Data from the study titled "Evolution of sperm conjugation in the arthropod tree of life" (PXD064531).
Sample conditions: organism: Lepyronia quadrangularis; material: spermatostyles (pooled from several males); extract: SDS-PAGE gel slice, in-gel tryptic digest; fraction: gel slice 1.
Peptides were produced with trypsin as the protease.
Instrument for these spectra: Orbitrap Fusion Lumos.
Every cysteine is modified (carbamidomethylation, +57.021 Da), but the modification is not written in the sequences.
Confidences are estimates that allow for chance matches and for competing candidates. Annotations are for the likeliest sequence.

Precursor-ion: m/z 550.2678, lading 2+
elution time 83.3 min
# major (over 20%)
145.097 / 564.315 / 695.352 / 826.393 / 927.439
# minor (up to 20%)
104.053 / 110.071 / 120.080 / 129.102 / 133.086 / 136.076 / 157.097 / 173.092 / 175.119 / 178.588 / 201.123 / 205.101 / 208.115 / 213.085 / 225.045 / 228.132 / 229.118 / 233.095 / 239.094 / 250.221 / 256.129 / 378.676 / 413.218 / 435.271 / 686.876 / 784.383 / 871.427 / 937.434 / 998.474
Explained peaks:
175.119: y1 +R
435.271: y3 +FL
564.315: y4 +E
695.352: y5 +M
826.393: y6 +M
927.439: y7 +T
998.474: y8 +A
173.092: b2 +TA
256.129: b3-H2O
145.097: a2
205.101: internal TM-CO
233.095: internal TM
104.053: immonium M
120.080: immonium F
Hits:
1. TATMMEFLR (99%)
Mods: none
Mass error: +0.8 ppm
Bonds covered: 7 of 8
Residues the ladder does not order: F7-L8